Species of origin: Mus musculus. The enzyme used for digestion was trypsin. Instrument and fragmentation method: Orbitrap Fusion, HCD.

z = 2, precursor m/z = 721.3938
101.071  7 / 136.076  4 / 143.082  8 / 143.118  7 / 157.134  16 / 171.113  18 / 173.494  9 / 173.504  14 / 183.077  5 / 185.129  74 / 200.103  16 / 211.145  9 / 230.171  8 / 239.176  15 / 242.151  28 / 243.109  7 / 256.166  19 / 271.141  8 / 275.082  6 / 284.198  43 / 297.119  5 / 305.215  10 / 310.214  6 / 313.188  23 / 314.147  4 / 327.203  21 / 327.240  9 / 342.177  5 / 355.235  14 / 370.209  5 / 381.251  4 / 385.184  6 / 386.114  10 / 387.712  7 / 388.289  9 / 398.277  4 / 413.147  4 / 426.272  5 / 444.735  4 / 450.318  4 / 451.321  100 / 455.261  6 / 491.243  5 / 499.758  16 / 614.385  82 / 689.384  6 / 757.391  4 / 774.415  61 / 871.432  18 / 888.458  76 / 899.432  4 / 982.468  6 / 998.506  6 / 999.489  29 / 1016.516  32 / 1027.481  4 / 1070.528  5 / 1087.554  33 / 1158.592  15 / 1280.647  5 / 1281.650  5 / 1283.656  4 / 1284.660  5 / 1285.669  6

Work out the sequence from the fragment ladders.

Taking the precursor at m/z 721.3938 with its charge of 2+, we get a neutral mass of 1440.773 Da.

Reading from the C-terminal end, the y series starts at water plus a proton (19.018):
y1 451.321: +432.303 = K(+304.21)
y2 614.385: +163.064 = Y
y3 774.415: +160.030 = C(+57.02)
y4 888.458: +114.043 = N
y5 1016.516: +128.058 = Q
y6 1087.554: +71.038 = A
y7 1158.592: +71.038 = A
Spacing between the final y ion and MH+: 283.19 = a gap, not read here

Series: b; read from: N-terminus; start: a proton (1.007):
b2 185.129: +184.122 = a gap consistent with A + L/I
b3 284.198: +99.069 = V
b4 355.235: +71.037 = A
b5 426.272: +71.037 = A

Together the steps give {184.122}VAAQNC[+57.0215]YK[+304.2071], with each open stretch written as its mass.

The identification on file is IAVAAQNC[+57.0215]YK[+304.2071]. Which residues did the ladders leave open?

The gap of 184.122 is IA, calculated 184.121.
Calculated mass 1440.772 Da; observed 1440.773 Da.

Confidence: 99%
Marked peaks: 101.071 immonium Q, 136.076 immonium Y, 143.082 int AA, 143.118 int AV-CO, 157.134 a2, 171.113 int AV, 185.129 b2, 200.103 int AQ, 242.151 int AVA, 243.109 int QN, 271.141 int AAQ, 275.082 int NC[+57.0215], 284.198 b3, 305.215 cleaved tag, 313.188 int AVAA, 314.147 int AQN, 327.240 a4, 355.235 b4, 370.209 int VAAQ, 385.184 int AAQN, 398.277 a5, 426.272 b5, 451.321 y1, 614.385 y2, 757.391 y3-NH3, 774.415 y3, 871.432 y4-NH3, 888.458 y4, 999.489 y5-NH3, 1016.516 y5, 1070.528 y6-NH3, 1087.554 y6, 1158.592 y7